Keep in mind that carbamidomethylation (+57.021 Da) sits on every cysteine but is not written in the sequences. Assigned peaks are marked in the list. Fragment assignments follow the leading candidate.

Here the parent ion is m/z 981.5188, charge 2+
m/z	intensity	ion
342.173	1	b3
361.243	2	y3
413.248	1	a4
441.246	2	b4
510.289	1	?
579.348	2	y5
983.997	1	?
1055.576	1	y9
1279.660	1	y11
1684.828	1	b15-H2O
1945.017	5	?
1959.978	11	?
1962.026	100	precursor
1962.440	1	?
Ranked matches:
- LNNVIESHTDFIFATIK - highly likely, 90%
Modified residues: none; Elemental formula: C90H140N22O27; Error: -1.4 ppm; Protein match: Isoleucine--tRNA ligase, cytoplasmic (Iars1, Q8BU30); Protein positions: 1022-1038; Termini: one end was not made by the enzyme; Residues whose order the peaks leave open: L1-N3, I5-E6, S7-H8, T9-I12, F13-A14, T15-K17

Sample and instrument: Organism of origin: Mus musculus. Sample conditions: treatment: proximity-dependent biotinylation of Lima1 interactors; extract: anti-biotin antibody enrichment of biotinylated peptides. The peptides result from digestion with trypsin. The instrument in this experiment was timsTOF Pro. The software merged each recognised isotope cluster into one peak at charge 1.